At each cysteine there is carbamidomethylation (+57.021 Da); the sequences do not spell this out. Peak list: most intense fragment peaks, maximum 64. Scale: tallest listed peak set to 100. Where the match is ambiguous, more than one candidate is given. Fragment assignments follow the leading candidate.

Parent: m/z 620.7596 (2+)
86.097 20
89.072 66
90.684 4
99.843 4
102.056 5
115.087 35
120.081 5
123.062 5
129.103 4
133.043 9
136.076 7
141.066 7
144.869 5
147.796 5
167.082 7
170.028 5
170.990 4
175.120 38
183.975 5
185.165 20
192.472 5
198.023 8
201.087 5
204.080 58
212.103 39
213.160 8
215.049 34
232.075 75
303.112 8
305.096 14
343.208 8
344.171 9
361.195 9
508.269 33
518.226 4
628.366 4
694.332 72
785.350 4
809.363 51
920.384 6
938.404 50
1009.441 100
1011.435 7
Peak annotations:
  175.12 y1
  361.20 y2
  508.27 y3
  694.33 y5
  809.36 y6
  938.40 y7
  1009.44 y8
  232.08 b2
  303.11 b3
  344.17 y2-NH3
  920.38 y7-H2O
  204.08 a2
  201.09 internal AE
  102.06 imm E
  120.08 imm F
  133.04 imm C(cam)
Leading candidate: ACAEDGEFWR 99%
Modified residues: only the fixed ones
Chemical formula: C53H73N15O18S
Calculated monoisotopic mass: 1239.4979 Da
Error: +5.5 ppm
Backbone bonds with an ion: 7 of 9
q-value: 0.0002
Organism: Sordaria macrospora
Measured neutral mass: 1239.505 Da
Order not shown by the fragments: A1-C2, G6-E7

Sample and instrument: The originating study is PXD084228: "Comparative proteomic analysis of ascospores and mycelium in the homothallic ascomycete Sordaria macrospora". Taxon: Sordaria macrospora. The sample: genotype: wild type; medium: SWG medium. Protease: trypsin. Mass spectrometer Q Exactive HF, fragmentation HCD.